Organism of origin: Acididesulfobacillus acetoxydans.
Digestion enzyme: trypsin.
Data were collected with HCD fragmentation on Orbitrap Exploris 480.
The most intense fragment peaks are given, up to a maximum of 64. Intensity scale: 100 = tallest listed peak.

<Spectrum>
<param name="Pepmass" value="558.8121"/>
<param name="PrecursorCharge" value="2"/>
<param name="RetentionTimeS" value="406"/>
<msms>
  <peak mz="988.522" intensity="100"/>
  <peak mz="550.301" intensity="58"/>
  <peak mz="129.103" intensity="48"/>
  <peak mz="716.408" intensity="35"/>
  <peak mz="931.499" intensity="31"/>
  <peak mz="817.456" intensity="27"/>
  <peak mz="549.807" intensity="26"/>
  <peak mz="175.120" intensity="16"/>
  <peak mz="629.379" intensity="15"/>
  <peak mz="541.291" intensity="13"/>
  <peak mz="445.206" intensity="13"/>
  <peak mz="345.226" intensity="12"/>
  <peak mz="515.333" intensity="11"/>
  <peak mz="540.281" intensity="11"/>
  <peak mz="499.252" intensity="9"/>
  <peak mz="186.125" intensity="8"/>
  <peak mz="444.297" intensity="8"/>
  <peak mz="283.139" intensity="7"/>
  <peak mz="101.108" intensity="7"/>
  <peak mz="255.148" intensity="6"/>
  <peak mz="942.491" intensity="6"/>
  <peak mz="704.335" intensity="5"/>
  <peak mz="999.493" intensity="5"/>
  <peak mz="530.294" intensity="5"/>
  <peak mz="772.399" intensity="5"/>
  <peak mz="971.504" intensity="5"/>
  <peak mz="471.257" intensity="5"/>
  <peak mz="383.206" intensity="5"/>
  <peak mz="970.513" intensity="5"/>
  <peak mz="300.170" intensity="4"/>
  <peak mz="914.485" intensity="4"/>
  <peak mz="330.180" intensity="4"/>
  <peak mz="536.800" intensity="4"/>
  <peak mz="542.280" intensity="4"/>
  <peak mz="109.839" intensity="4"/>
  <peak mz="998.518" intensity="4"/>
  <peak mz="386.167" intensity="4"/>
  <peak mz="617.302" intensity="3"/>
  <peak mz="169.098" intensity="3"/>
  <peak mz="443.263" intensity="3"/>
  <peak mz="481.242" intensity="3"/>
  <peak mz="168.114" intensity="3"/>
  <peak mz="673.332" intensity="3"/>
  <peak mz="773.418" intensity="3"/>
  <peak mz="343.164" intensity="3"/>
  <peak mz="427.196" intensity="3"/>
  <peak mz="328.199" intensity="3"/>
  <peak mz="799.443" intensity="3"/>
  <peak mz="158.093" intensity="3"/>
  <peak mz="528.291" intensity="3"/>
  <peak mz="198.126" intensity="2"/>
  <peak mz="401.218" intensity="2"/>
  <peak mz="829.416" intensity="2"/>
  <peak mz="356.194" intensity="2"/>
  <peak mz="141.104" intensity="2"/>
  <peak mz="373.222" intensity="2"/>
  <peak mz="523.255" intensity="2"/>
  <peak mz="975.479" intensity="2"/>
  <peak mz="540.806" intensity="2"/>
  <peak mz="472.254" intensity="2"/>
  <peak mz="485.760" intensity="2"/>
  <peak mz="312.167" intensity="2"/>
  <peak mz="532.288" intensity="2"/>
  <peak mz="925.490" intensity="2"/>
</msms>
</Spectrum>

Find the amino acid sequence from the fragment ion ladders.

For the precursor at m/z 558.8121 in charge state 2+, the neutral mass is 1115.610 Da.

Series: y; read from: C-terminus; start: water plus a proton (19.018):
y1 175.120: +156.102 = R
y3 345.226: +170.106 = possibly A + V, or G + L/I (order not shown)
y4 444.297: +99.071 = V
y5 515.333: +71.036 = A
y6 629.379: +114.046 = N
y7 716.408: +87.029 = S
y8 817.456: +101.048 = T
y9 931.499: +114.043 = N
y10 988.522: +57.023 = G
The gap from the last y ion to the whole peptide (MH+) is 128.09, which corresponds to K

We read the b series from the N-terminus, starting from a proton (1.007):
b2 186.125: +185.118 = possibly G + K (order not shown)
b3 300.170: +114.045 = N
b4 401.218: +101.048 = T
b(n) 673.332: +272.114 = a gap of unknown composition
b(n) 772.399: +99.067 = V
b(n) 829.416: +57.017 = G
What is left from the last b ion to MH+ less water: 269.19 = possibly L/I + R (order not shown)

The complement of y 175.120 lies 113.09 from b 829.416: L/I

Peptide matched to the spectrum: KGNTSNAVGLR, computed mass 1115.605 Da. These steps cannot tell L from I.

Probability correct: 99%
Fragment assignments: a(1) (101.108), y(1)-NH3 (158.093), b(2)-H2O (168.114), b(2)-NH3 (169.098), y(1) (175.120), b(2) (186.125), b(3)-NH3 (283.139), b(3) (300.170), y(3)-NH3 (328.199), y(3) (345.226), a(4) (373.222), b(4)-H2O (383.206), b(4) (401.218), y(4) (444.297), y(10)-H2O++ (485.760), y(5) (515.333), prec-H2O++ (549.807), prec-NH3++ (550.301), y(6) (629.379), b(7) (673.332), y(7) (716.408), b(8) (772.399), y(8)-H2O (799.443), y(8) (817.456), b(9) (829.416), y(9)-NH3 (914.485), b(10)-NH3 (925.490), y(9) (931.499), y(10)-H2O (970.513), y(10)-NH3 (971.504), y(10) (988.522)